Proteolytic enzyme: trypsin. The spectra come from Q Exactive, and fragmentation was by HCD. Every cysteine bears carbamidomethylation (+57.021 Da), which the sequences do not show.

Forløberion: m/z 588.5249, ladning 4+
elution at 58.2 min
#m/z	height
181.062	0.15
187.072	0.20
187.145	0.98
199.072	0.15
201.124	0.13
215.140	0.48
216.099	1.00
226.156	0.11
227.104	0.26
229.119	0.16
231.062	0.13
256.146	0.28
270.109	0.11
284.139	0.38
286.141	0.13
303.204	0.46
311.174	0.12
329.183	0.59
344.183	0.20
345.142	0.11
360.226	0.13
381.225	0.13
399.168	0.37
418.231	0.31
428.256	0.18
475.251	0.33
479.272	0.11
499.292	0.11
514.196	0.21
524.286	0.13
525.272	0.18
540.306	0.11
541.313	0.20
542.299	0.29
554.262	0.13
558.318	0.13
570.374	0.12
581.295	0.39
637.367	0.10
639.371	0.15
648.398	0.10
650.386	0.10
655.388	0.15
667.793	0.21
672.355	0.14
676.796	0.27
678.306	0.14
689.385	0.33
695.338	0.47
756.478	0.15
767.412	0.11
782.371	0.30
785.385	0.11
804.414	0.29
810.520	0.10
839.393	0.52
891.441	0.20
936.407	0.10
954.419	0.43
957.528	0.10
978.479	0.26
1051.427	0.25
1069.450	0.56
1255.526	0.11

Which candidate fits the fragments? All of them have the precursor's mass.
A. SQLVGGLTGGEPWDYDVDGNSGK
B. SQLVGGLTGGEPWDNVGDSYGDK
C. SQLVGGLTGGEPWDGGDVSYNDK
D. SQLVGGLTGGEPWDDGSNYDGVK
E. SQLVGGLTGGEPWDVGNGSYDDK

Chosen: D (SQLVGGLTGGEPWDDGSNYDGVK). b and y ions with a match: 9 for A, 9 for B, 9 for C, 14 for D and 9 for E.

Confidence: confident, 99%
Explained peaks:
| m/z | ion |
|---|---|
| 303.20 | y3 |
| 418.23 | y4 |
| 581.30 | y5 |
| 695.34 | y6 |
| 782.37 | y7 |
| 839.39 | y8 |
| 954.42 | y9 |
| 1069.45 | y10 |
| 1255.53 | y11 |
| 676.80 | y12^2+ |
| 216.10 | b2 |
| 329.18 | b3 |
| 428.26 | b4 |
| 542.30 | b6 |
| 678.31 | y6-17 |
| 936.41 | y9-18 |
| 667.79 | y12-18^2+ |
| 199.07 | b2-17 |
| 311.17 | b3-18 |
| 524.29 | b6-18 |
| 525.27 | b6-17 |
| 637.37 | b7-18 |
| 187.07 | internal-GE |
| 187.15 | internal-LT-28 |
| 215.14 | internal-LT |
| 227.10 | internal-EP |
| 231.06 | internal-DD |
| 256.15 | internal-PW-28 |
| 284.14 | internal-PW |
| 345.14 | internal-TGGE |
| 399.17 | internal-PWD |
| 514.20 | internal-PWDD |